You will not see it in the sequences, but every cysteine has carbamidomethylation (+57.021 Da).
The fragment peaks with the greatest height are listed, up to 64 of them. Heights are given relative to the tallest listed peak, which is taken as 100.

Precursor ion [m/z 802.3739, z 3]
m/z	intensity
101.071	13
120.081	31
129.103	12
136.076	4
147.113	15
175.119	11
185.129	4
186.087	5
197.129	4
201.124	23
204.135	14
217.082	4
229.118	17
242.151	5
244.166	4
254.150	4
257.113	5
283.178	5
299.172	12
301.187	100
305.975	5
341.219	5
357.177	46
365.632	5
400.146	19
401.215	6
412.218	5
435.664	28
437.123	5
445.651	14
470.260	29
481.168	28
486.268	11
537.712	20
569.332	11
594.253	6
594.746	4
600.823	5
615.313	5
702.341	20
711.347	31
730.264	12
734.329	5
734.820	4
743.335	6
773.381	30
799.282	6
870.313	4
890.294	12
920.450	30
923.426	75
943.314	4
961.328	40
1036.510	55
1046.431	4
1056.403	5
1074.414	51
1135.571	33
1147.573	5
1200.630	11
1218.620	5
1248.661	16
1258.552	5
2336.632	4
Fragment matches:
y3+	301.187
b8+	1074.414
b7+	961.328
immonium F	120.081
y8+	773.381
y9+	920.450
b7++	481.168
b8++	537.712
y7+	702.341
y1+	147.113
b6++	445.651
y2+	204.135
immonium Q	101.071
y1-H2O+	129.103
b5+	730.264
int(LAN)	299.172
b6+	890.294
y5+	486.268
b12++	743.335
b9++	594.253
b8-H2O+	1056.403
y4-NH3+	412.218
b3-H2O+	437.123
int(AN)	186.087
y3-H2O+	283.178
b12-H2O++	734.329
y11+	1147.573
y12+	1218.620
b5++	365.632
y6+	615.313
b12-NH3++	734.820
b7-H2O+	943.314
int(SE)	217.082
int(AL)	185.129
Potential peptides:
- [Acetyl]-CHDFQCALLANLFASEGQPGK - leaning, 80%
- anything else - doubtful, 20%
Observed mass: 2404.100 Da

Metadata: Sampled organism(s): Homo sapiens. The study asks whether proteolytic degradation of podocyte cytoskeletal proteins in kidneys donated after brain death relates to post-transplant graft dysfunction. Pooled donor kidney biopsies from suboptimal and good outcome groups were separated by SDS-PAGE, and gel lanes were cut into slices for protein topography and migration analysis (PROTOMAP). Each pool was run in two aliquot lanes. Sample conditions: run type: fraction series; material: kidney cortex biopsy, pooled; fraction: gel slice 16. enzyme=trypsin. Measured on Q Exactive HF.